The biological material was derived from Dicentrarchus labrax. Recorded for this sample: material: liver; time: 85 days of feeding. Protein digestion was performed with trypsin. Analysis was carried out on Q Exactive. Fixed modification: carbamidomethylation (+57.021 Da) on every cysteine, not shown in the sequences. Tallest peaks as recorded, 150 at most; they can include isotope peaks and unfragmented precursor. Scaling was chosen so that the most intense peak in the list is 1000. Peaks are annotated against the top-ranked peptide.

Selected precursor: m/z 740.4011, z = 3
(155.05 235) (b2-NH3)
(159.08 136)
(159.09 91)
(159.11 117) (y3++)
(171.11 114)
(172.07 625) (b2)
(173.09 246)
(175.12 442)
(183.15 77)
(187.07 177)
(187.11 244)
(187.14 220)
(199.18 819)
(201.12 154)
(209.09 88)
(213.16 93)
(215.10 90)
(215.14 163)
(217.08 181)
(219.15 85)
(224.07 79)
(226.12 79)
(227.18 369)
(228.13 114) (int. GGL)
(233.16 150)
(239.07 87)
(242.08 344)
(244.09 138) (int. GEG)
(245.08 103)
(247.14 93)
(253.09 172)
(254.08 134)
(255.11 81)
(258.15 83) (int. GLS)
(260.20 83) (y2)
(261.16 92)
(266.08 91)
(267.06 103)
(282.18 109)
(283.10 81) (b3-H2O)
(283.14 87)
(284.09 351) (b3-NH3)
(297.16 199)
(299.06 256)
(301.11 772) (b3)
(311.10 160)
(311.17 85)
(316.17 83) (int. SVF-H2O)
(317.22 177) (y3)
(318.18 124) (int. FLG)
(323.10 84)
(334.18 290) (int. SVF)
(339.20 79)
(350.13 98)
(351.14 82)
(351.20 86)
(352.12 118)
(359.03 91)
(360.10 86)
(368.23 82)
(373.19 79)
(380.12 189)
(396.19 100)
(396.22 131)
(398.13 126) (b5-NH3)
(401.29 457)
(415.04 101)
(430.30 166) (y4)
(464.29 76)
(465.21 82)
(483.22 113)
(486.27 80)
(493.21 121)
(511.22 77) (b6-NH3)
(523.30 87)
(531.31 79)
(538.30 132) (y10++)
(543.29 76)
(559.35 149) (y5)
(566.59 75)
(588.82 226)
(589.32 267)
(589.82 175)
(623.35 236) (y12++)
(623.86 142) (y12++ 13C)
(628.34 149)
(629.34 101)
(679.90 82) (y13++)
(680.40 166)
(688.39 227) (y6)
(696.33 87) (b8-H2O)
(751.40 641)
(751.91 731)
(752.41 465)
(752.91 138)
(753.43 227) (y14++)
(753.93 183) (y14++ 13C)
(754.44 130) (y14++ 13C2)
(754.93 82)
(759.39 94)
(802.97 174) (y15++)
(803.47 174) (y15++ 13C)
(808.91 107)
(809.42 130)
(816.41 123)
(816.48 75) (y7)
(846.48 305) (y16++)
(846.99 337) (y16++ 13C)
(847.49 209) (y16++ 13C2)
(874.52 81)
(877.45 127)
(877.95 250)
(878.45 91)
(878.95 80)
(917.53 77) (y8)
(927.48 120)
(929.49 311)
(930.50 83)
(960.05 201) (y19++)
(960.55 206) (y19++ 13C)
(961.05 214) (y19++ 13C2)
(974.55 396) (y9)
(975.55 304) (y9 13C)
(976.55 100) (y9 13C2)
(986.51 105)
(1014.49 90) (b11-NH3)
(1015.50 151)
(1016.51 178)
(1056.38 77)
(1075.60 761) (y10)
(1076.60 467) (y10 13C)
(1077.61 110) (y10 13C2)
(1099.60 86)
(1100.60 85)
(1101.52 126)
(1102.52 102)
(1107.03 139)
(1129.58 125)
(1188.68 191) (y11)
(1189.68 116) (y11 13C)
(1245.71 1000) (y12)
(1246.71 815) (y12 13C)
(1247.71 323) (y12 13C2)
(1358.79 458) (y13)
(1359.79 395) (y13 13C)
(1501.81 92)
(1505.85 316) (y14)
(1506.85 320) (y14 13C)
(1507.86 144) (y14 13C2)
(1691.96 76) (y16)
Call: NGEGGLSVFLGLTGTKEELGLK
Conf.: 99%
Monoisotopic mass: 2218.1845 Da; Error: -1.4 ppm; Share of listed intensity explained: 48%; Bond coverage: 17 of 21; Protein: All-trans-retinol 13,14-reductase (retsat.2, A0A8C4HDT6); Location: 343-364; Order not fixed by the main ion series: N1-G2, G4-L6, L21-K22